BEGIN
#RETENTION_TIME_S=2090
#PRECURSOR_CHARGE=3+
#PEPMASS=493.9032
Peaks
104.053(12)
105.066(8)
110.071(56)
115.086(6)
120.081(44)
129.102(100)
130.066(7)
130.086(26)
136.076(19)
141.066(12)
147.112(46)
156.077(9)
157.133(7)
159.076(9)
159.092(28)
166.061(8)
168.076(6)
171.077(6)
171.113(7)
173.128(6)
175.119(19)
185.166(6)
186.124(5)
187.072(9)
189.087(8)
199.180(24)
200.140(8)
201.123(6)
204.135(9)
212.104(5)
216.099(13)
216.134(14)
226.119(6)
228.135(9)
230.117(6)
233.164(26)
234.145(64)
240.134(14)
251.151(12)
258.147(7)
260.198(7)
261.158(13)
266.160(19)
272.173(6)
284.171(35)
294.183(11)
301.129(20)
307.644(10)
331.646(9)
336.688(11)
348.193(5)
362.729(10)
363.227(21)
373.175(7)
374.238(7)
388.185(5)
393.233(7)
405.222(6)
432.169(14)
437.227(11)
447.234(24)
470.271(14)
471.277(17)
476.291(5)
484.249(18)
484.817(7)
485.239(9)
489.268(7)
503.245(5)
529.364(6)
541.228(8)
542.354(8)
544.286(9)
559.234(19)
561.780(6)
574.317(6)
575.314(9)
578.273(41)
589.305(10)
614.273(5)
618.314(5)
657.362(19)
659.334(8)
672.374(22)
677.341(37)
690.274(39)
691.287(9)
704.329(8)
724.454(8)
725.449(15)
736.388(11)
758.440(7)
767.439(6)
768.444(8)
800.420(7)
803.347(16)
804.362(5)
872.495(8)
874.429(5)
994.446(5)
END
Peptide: ADEKDMIVMYHK
Estimated confidence: 0.99
Monoisotopic mass: 1478.6898 Da
Share of listed intensity explained: 36%
Bond coverage: 8 of 11
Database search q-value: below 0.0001
Measured neutral mass: 1478.688 Da
Order taken from the database: A1-D2, E3-D5
Fragment matches: 129.102 is y1-18, 110.071 is immonium H, 147.112 is y1, 578.273 is y4, 690.274 is b6, 677.341 is y5, 284.171 is y2, 130.086 is y1-17, 447.234 is y3, 136.076 is immonium Y, 559.234 is b5, 266.160 is y2-18, 432.169 is MYH internal, 104.053 is immonium M, 159.076 is a2, 187.072 is b2, 541.228 is b5-18

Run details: The sample derives from Maribacter sp. MAR_2009_72. Conditions of this sample: strain: MAR_2009_72 (DSM 29384); material: cells; medium: HaHa_100V with 0.3 g/L casamino acids; treatment: galactose; dose: 2 g/L; time: harvest at OD600 0.25. Protease for the digest: trypsin. The instrument in this experiment was Q Exactive HF; ions were fragmented by HCD.